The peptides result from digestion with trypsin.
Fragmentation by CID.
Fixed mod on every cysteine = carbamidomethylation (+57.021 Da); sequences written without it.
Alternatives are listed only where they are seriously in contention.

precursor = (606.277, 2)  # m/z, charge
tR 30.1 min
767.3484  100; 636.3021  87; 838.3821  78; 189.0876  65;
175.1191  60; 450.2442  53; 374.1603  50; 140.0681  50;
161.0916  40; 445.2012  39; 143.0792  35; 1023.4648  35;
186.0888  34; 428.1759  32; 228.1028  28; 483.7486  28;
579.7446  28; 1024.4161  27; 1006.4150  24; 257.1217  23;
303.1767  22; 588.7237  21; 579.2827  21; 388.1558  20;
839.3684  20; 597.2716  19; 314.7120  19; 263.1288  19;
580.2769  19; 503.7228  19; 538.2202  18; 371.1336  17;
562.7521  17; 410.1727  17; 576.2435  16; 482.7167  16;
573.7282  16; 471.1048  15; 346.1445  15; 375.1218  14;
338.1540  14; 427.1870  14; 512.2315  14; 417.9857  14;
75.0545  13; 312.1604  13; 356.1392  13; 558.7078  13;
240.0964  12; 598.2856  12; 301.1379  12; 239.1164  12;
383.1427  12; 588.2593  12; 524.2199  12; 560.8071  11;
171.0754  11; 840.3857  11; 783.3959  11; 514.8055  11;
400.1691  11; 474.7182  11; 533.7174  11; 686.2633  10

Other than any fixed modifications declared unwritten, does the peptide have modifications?
No modification to report.

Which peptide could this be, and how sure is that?
STGQAMGEFQR
How sure: very high

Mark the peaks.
{"161.0916": "a2", "171.0754": "b2-H2O", "175.1191": "y1", "189.0876": "b2", "257.1217": "internal GQA", "303.1767": "y2", "374.1603": "b4", "427.1870": "b5-H2O", "428.1759": "b5-NH3", "445.2012": "b5", "450.2442": "y3", "474.7182": "y8-H2O++", "503.7228": "y9-NH3++", "512.2315": "y9++", "562.7521": "y10++", "576.2435": "b6", "579.2827": "y4", "597.2716": "p-H2O++", "636.3021": "y5", "767.3484": "y6", "838.3821": "y7", "1023.4648": "y9"}

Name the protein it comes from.
Sec-independent protein translocase protein TatA (tatAE, I3R3S7), residues 40 to 50.

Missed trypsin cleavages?
No missed sites.

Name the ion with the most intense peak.
The ion observed at m/z 767.3484 is y6. It represents the last 6 residues (MGEFQR), charge 1+.

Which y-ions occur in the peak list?
y1, y2, y3, y4, y5, y6, y7, y9 and y10.